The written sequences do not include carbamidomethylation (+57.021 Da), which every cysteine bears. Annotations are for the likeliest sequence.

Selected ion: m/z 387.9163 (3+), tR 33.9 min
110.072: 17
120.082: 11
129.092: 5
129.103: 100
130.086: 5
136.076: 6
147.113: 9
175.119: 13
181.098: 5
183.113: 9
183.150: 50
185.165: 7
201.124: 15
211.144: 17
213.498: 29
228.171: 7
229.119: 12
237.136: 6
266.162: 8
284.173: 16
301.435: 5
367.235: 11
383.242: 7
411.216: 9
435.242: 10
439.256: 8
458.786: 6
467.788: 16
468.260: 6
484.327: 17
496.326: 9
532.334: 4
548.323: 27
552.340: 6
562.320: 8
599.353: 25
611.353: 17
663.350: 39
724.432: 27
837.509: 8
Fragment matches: 110.072 (Imm-H), 129.103 (y1-H2O+), 130.086 (y1-NH3+), 147.113 (y1+), 211.144 (b2-NH3+), 228.171 (b2+), 266.162 (y2-H2O+), 284.173 (y2+), 383.242 (y3+), 439.256 (int PILD), 458.786 (y8-H2O++), 467.788 (y8++), 496.326 (y4+), 552.340 (int PILDL), 611.353 (y5+), 724.432 (y6+)
Peptide: VKPILDLVHK
Reliability: high
Modified residues: none; Error: -0.9 ppm; Matched intensity: 45%; From protein: Nucleoporin NUP188 (nup188, E7EXJ6); Protein positions: 570-579; Organism: Danio rerio; Order not fixed by the main ion series: V1-K2, P3-I4

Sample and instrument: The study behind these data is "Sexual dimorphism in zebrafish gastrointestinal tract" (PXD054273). Origin (species): Danio rerio. Sample conditions: material: gastrointestinal tract. Digestion: trypsin. Measured on Q Exactive HF (HCD).